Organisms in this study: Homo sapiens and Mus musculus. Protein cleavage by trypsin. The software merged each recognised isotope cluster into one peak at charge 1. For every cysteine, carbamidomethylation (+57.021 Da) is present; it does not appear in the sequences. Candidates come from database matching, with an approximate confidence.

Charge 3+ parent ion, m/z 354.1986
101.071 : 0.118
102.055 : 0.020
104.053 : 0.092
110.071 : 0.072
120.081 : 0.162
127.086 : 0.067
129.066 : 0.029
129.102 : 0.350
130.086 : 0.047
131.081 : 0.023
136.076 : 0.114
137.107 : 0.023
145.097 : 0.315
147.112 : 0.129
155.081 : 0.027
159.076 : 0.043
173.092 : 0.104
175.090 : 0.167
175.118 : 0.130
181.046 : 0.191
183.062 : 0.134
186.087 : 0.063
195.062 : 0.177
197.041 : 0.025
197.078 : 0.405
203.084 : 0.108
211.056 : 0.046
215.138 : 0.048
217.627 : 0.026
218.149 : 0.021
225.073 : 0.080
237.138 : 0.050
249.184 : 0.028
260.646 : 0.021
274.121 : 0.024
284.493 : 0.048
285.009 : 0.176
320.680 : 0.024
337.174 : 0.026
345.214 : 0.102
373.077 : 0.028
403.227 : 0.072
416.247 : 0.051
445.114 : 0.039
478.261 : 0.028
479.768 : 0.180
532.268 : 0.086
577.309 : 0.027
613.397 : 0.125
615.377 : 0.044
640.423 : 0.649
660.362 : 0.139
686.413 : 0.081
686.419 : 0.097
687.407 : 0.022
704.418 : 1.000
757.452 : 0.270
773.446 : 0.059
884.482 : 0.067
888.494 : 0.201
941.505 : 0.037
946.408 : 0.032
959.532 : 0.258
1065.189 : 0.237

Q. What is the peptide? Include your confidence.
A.
1. TAMAAAKAPTK - 99%

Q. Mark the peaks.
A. 147.112 y1, 345.214 y3, 416.247 y4, 615.377 y6, 686.419 y7, 757.452 y8, 888.494 y9, 959.532 y10, 173.092 b2, 129.102 y1-H2O, 130.086 y1-NH3, 155.081 b2-H2O, 145.097 a2, 274.121 internal-AMA, 104.053 immonium M

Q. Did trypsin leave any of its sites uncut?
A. missed=1; after K7.

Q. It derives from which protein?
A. Large ribosomal subunit protein eL24 (RPL24, P83731, Homo sapiens), residues 125 to 135 (shared; other genes: 1).

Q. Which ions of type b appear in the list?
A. b2.